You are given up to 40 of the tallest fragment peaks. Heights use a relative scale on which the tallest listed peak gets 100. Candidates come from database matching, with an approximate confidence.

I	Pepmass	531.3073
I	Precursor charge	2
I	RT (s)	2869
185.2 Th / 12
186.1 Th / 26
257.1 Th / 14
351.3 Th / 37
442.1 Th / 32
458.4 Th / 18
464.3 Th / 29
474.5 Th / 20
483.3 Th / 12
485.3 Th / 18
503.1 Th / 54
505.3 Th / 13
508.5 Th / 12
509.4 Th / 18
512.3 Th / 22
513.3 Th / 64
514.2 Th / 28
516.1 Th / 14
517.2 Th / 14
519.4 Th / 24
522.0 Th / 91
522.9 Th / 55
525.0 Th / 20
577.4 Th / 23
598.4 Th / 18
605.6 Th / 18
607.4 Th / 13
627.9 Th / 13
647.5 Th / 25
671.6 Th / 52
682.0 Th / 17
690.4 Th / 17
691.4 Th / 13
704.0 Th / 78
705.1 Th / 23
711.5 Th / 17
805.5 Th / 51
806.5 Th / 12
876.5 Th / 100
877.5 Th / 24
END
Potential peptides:
- NAADLLIFGK | 0.99
Mods: none
Calculated mass: 1060.5917 Da
Precursor mass error: +7.9 ppm
Share of listed intensity explained: 43%
Residues whose order the peaks leave open: F8-K10
Assignments:
mz,ion
186.1,b2
257.1,b3
351.3,y3
464.3,y4
474.5,y9++
485.3,b5
522.0,parent-H2O++
577.4,y5
598.4,b6
690.4,y6
711.5,b7
805.5,y7
806.5,y7 13C
876.5,y8
877.5,y8 13C

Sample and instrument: Sample details: run type: standard; material: synthetic tryptic peptide pool. These are CID spectra acquired on Orbitrap Fusion ETD. Expect fragment mass errors of up to 0.5 m/z. Source: synthetic peptides.